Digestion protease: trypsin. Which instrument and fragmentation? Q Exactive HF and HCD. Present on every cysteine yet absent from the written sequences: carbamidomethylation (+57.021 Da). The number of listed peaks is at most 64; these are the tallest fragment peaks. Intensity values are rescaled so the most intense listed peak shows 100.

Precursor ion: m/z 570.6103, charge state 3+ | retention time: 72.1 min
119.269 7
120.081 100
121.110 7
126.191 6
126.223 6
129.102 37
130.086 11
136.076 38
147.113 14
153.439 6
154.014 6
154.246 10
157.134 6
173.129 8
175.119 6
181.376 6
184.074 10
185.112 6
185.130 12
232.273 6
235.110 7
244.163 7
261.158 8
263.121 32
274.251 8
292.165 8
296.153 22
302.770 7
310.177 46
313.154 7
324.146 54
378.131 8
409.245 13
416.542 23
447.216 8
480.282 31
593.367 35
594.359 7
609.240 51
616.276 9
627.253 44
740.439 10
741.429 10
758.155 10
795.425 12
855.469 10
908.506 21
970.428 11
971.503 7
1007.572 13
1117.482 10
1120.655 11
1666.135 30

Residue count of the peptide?
Residues: 14.

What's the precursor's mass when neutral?
The m/z less the proton mass (1.00728), all multiplied by 3, is 1708.809 Da.

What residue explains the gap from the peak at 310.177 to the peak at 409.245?
The spacing comes out at 99.068. That corresponds to valine (V), residue mass 99.068.

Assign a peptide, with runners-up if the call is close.
HWTDSLDDFLAVYK
ID confidence: confident, 99%

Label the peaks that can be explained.
120.081 imm F
129.102 y1-H2O+
130.086 y1-NH3+
136.076 imm Y
147.113 y1+
157.134 internal LA-CO
185.130 internal LA
261.158 internal FL
292.165 y2-H2O+
296.153 a2+
310.177 y2+
324.146 b2+
378.131 internal DDF
409.245 y3+
480.282 y4+
593.367 y5+
609.240 b5-H2O+
627.253 b5+
740.439 y6+
855.469 y7+